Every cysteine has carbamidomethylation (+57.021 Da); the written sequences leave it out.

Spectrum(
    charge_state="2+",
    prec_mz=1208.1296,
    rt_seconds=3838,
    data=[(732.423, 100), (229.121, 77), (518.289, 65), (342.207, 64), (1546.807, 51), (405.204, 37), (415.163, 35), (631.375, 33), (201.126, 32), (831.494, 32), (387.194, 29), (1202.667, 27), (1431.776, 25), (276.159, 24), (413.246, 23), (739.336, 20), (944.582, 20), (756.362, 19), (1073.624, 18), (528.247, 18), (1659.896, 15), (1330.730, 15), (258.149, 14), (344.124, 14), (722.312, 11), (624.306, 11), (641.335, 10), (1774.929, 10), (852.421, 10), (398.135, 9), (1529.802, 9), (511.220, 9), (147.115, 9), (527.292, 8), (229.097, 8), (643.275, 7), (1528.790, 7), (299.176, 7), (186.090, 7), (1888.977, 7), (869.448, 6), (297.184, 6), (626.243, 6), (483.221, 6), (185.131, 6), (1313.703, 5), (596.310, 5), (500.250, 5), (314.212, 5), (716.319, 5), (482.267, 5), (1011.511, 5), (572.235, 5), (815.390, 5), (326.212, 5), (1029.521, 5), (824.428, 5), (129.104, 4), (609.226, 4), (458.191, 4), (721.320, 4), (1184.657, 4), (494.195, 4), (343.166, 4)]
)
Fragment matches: y1 +K (147.115), y2 +E (276.159), y3 +E (405.204), y4 +L (518.289), y5 +L (631.375), y6 +T (732.423), y7 +V (831.494), y8 +L (944.582), y9 +E (1073.624), y10 +E (1202.667), y11 +Q (1330.730), y12 +T (1431.776), y13 +D (1546.807), y14 +I (1659.896), y15 +D (1774.929), y16 +N (1888.977), b2 +DL (229.121), b3 +I (342.207), b4 +A (413.246), b5 +N (527.292), b6 +N (641.335), b7 +D (756.362), b8 +I (869.448), y1-H2O (129.104), y2-H2O (258.149), y3-H2O (387.194), y10-H2O (1184.657), y11-NH3 (1313.703), y13-H2O (1528.790), b6-NH3 (624.306), b7-NH3 (739.336), b8-NH3 (852.421), a2 (201.126), a3 (314.212), int. IA (185.131), int. AN (186.090), int. NN (229.097), int. IAN (299.176), int. NDI (343.166), int. NND (344.124), int. ANND (415.163), y13-H2O isotope (1529.802)
Match: DLIANNDIDTQEELVTLLEEK (0.99)
PTMs: none
Elemental formula: C103H171N25O41
Precursor mass error: +15.8 ppm
Intensity explained: 87%
Cleavages seen: 19 of 20
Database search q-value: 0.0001
Protein: Arginine repressor (argR, A0A1D2LVQ4)
Location: 12-32
Precursor neutral mass: 2414.245 Da

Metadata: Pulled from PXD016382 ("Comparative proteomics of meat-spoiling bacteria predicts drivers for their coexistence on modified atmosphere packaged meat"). Conditions of this sample: material: bacterial cells; medium: meat simulation medium; time: exponential growth phase. Proteolytic enzyme: trypsin. Fragmentation: HCD; instrument: Q Exactive HF-X.